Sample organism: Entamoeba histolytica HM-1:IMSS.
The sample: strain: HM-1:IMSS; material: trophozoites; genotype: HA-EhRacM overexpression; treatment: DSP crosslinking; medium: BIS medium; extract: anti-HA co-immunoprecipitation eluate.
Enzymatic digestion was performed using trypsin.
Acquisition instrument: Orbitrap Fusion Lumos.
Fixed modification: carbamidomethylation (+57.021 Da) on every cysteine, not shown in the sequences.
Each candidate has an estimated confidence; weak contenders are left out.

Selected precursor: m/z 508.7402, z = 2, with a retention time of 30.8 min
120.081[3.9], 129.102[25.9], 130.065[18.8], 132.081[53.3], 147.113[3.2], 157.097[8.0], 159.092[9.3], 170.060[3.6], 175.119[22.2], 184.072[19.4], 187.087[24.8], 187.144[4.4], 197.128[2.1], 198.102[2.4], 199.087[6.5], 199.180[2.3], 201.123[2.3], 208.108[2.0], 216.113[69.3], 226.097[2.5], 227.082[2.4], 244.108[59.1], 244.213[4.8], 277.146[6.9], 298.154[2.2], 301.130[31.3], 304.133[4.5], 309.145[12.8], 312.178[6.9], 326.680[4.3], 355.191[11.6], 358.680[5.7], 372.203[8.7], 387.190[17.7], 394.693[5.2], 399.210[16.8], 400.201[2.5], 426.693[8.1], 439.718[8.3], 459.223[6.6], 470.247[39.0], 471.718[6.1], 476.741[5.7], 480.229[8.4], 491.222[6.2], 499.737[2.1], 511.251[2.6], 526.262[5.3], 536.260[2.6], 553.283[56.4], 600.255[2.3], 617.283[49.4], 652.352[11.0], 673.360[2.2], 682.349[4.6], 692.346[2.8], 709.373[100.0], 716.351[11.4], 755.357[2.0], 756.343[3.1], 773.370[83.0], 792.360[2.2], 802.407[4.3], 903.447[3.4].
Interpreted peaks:
175.119 → y1
312.178 → y2
399.210 → y3
470.247 → y4
617.283 → y5
309.145 → y5++
716.351 → y6
358.680 → y6++
773.370 → y7
387.190 → y7++
480.229 → y8++
244.108 → b2
301.130 → b3
400.201 → b4
553.283 → y5-CH4SO
277.146 → y5-CH4SO++
652.352 → y6-CH4SO
326.680 → y6-CH4SO++
709.373 → y7-CH4SO
755.357 → y7-H2O
756.343 → y7-NH3
355.191 → y7-CH4SO++
471.718 → y8-NH3++
226.097 → b2-H2O
600.255 → b6-H2O
216.113 → a2
372.203 → a4
476.741 → prec-CH4SO++
499.737 → prec-H2O++
129.102 → internal-GV-CO
157.097 → internal-GV
304.133 → internal-GVM[Oxidation]
159.092 → Imm-W
Peptide: GWGVM[Oxidation]ASHR
Confidence: high
Next best: -
Formula: C43H65N15O12S
Calculated monoisotopic mass: 1015.4658 Da
Mass error: +0.1 ppm
Bond coverage: 8 of 8
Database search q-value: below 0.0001
Protein match: Enolase 1 (ENO, P51555)
Location: 368-376
Protein's organism: Entamoeba histolytica
Measured neutral mass: 1015.466 Da
Order not shown by the fragments: none